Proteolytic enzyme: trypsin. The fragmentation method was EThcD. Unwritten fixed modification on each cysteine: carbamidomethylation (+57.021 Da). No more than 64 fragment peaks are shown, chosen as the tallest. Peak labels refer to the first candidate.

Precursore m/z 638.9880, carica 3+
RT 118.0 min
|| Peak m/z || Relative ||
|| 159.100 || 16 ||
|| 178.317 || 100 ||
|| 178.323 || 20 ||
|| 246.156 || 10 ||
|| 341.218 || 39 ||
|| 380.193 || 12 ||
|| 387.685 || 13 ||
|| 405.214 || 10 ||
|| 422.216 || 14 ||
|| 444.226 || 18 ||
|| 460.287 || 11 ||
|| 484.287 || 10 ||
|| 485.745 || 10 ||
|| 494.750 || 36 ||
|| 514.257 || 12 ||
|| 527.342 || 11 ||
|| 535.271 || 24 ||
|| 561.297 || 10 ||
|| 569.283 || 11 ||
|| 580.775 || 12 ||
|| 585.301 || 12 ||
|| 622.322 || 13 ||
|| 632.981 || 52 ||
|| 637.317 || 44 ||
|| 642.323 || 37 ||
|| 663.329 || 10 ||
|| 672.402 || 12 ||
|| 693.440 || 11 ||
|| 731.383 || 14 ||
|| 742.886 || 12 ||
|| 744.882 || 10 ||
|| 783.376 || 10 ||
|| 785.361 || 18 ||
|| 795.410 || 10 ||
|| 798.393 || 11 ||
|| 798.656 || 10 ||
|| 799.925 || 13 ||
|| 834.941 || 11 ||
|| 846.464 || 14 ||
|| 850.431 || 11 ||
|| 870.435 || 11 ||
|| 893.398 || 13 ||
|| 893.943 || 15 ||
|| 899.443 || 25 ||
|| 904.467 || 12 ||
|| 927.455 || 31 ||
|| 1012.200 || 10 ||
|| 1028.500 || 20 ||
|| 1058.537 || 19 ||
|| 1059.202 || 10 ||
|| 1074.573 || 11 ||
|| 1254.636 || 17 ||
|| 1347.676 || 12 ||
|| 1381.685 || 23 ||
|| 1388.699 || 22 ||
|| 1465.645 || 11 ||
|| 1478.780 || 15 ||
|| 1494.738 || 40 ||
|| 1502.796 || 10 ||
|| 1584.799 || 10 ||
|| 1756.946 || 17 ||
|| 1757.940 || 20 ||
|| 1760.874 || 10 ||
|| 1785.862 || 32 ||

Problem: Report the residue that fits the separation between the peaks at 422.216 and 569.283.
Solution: Gap: 147.067 | Match: phenylalanine (F) | Residue mass: 147.068

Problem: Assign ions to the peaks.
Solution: 585.301: y5 | 642.323: y6 +G | 870.435: y8 +DL | 927.455: y9 +G | 1028.500: y10 +T | 422.216: z4 | 569.283: z5 +F | 1381.685: z13 | 899.443: z17++ | 535.271: c5 | 663.329: c6 +Q | 904.467: c8 +QL | 1347.676: c13 | 1494.738: c14 +F | 1785.862: c17 +SGF | 798.393: y15-H2O++ | 1254.636: z12+H | 632.981: prec-H2O+++ | 405.214: int(LGFS)

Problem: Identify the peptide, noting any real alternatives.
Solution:
  TTVDTQQLTGDLGFSGFK, high, 99%

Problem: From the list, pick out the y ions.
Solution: y5, y6, y8, y9 and y10.

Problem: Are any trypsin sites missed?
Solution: Missed sites: 0.

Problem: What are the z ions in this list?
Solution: z4, z5, z13 and z17.